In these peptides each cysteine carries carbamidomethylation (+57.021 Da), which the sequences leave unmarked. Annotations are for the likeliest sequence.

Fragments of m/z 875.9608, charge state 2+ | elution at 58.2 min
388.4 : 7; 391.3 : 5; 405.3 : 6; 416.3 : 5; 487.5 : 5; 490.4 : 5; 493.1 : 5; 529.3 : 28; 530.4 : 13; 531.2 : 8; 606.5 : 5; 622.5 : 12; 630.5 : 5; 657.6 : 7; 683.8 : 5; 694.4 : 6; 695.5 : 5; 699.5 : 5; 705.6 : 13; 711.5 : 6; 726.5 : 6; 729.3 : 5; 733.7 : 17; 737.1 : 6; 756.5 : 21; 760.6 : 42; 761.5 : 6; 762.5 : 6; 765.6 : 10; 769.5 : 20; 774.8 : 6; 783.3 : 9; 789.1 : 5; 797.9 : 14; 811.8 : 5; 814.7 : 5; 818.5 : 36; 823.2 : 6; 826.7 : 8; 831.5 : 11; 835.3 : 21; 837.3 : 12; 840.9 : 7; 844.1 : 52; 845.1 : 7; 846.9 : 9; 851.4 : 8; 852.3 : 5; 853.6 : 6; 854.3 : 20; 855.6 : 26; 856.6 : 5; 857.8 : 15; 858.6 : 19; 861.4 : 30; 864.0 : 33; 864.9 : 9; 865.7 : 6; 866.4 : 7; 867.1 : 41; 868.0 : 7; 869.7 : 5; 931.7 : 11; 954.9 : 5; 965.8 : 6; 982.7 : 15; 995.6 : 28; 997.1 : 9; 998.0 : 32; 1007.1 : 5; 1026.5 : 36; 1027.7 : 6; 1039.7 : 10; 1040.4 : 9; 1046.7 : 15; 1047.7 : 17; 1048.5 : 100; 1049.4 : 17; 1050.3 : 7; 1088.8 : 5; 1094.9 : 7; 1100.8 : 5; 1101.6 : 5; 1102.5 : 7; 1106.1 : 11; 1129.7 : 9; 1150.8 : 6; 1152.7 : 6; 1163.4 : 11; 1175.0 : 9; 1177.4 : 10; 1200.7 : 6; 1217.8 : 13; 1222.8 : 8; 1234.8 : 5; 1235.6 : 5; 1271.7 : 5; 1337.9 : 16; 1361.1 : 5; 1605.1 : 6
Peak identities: 622.5 y6, 769.5 y7, 995.6 y9, 1222.8 y11, 1337.9 y12, 733.7 y13²⁺, 797.9 y14²⁺, 529.3 b5, 756.5 b7, 982.7 b9, 1129.7 b10, 1200.7 b11, 1271.7 b12, 867.1 precursor-H2O²⁺, 530.4 b5 M+1
Putative peptide: GVEKDQVLLFAAM[Oxidation]ASR
How sure: 99%
Elemental formula: C76H127N21O24S
Theoretical neutral mass: 1749.9084 Da
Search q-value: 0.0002
Measured neutral mass: 1749.907 Da

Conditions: The sample derives from Arabidopsis thaliana. Recorded for this sample: material: plasma membrane fraction, GFP-trap co-immunoprecipitate. Proteolytic enzyme: trypsin. The instrument in this experiment was LTQ Orbitrap Elite; ions were fragmented by CID. Fragment m/z values are accurate only to about 0.5.